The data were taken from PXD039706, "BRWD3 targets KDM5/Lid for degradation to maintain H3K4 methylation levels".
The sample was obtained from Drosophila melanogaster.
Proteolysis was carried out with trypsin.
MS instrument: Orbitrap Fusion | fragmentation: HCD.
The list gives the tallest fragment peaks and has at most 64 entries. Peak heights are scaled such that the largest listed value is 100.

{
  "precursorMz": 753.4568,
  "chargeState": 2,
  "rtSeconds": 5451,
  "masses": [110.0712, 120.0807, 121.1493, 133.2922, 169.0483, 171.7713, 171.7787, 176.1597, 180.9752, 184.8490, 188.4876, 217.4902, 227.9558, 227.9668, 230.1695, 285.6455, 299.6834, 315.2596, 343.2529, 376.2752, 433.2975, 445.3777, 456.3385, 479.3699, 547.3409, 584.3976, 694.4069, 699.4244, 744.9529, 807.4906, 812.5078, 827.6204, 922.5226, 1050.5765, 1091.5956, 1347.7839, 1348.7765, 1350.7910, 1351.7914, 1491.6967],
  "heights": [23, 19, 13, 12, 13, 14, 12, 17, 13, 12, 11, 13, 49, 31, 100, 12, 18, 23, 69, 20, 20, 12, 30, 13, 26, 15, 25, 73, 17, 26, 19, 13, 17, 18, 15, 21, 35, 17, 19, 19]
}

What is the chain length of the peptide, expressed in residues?
9 residues long.

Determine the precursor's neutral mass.
1504.899 Da; that is (m/z − 1.00728) times 2.

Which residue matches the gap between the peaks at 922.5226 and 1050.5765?
The residue matching the gap of 128.0539 is glutamine (Q), residue mass 128.0586.

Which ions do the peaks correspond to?
  376.2752 y1+
  433.2975 y2+
  547.3409 y3+
  694.4069 y4+
  807.4906 y5+
  922.5226 y6+
  1050.5765 y7+
  343.2529 b1+
  456.3385 b2+
  584.3976 b3+
  699.4244 b4+
  812.5078 b5+
  315.2596 a1+
  744.9529 prec-NH3++
  120.0807 immonium F
  230.1695 intact tag

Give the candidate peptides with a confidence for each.
(+229.16)-LLQDLFNGK(+229.16) (99%)

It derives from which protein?
Heat shock 70 kDa protein cognate 4 (Hsc70-4, P11147), residues 349 to 357.

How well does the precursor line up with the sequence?
Computed m/z 753.4582, giving -1.9 ppm error.

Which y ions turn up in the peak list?
y1, y2, y3, y4, y5, y6 and y7.